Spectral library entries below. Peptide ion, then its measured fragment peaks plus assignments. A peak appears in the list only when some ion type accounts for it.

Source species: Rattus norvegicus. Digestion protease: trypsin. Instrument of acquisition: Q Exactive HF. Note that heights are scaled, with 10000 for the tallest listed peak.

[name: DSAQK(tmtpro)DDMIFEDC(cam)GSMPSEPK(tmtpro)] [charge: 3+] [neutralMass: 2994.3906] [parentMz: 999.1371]
m/e & RA & ion \\
861.500 & 10000 & y(5) \\
548.372 & 8945 & y(2) \\
1195.558 & 2966 & b(8) \\
1308.643 & 2883 & b(9) \\
1064.518 & 2073 & b(7) \\
764.448 & 1282 & y(4) \\
834.464 & 961 & b(5) \\
949.491 & 948 & b(6) \\
992.541 & 920 & y(6) \\
1455.711 & 900 & b(10) \\
451.320 & 788 & y(1) \\
659.405 & 756 & y(3)-H2O \\
677.416 & 735 & y(3) \\
296.124 & 650 & PSE-H2O internal \\
843.490 & 631 & y(5)-H2O \\
120.081 & 610 & immonium F \\
314.134 & 568 & PSE internal \\
1290.629 & 538 & b(9)-H2O \\
392.145 & 515 & FED internal \\
663.364 & 494 & K(tmtpro)DD internal \\
1584.755 & 447 & b(11) \\
1136.594 & 440 & y(8) \\
305.214 & 432 & cleaved tag \\
791.422 & 427 & QK(tmtpro)DD internal \\
277.118 & 419 & FE internal \\
1167.564 & 397 & a(8) \\
287.081 & 394 & C(cam)GS-H2O internal \\
1699.781 & 388 & b(12) \\
305.092 & 370 & C(cam)GS internal \\
276.065 & 368 & DC(cam) internal \\
167.081 & 367 & PS-H2O internal \\
185.092 & 333 & PS internal \\
794.404 & 280 & K(tmtpro)DDM internal \\
P(correct): 99%

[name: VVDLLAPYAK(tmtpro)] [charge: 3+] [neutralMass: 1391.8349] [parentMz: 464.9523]
m/e & RA & ion \\
522.357 & 10000 & y(2) \\
451.320 & 7764 & y(1) \\
685.421 & 4836 & y(3) \\
136.076 & 4119 & immonium Y \\
171.149 & 3555 & a(2) \\
314.171 & 3098 & b(3) \\
233.128 & 2812 & PY-CO internal \\
229.118 & 2382 & DL internal \\
342.202 & 2373 & DLL internal \\
413.240 & 1477 & DLLA internal \\
201.123 & 1451 & DL-CO internal \\
782.473 & 1362 & y(4) \\
261.124 & 1283 & PY internal \\
328.187 & 1187 & VDL internal \\
427.255 & 1185 & b(4) \\
199.144 & 1094 & b(2) \\
305.215 & 993 & cleaved tag \\
441.270 & 970 & VDLL internal \\
399.260 & 684 & a(4) \\
227.175 & 550 & LL internal \\
332.161 & 494 & APY internal \\
391.740 & 455 & y(4) 2+ \\
199.180 & 396 & LL-CO internal \\
185.128 & 395 & LA internal \\
P(correct): 99%

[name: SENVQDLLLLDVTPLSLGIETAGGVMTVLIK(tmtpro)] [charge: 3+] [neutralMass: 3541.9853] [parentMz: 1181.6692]
m/e & RA & ion \\
451.320 & 10000 & y(1) \\
677.489 & 9116 & y(3) \\
564.404 & 7690 & y(2) \\
1008.646 & 5693 & y(6) \\
1221.757 & 4216 & y(9) \\
877.604 & 3562 & y(5) \\
776.557 & 3186 & y(4) \\
899.446 & 2754 & b(8) \\
1012.531 & 2456 & b(9) \\
882.423 & 1874 & b(8)-NH3 \\
786.362 & 1815 & b(7) \\
1164.736 & 1357 & y(8) \\
769.337 & 1342 & b(7)-NH3 \\
1522.885 & 1317 & y(12) \\
1292.797 & 1233 & y(10) \\
1125.615 & 1197 & b(10) \\
1393.844 & 1179 & y(11) \\
430.193 & 1117 & b(4) \\
331.125 & 1069 & b(3) \\
881.435 & 1014 & b(8)-H2O \\
995.509 & 1014 & b(9)-NH3 \\
768.350 & 955 & b(7)-H2O \\
673.279 & 925 & b(6) \\
1692.994 & 822 & y(14) \\
1107.714 & 813 & y(7) \\
581.365 & 761 & PLSLGI internal \\
994.520 & 746 & b(9)-H2O \\
1108.597 & 692 & b(10)-NH3 \\
280.166 & 660 & VTP-H2O internal \\
298.176 & 624 & VTP internal \\
1240.645 & 623 & b(11) \\
402.198 & 611 & a(4) \\
468.282 & 601 & PLSLG internal \\
655.268 & 598 & b(6)-H2O \\
342.203 & 579 & DLL internal \\
P(correct): 99%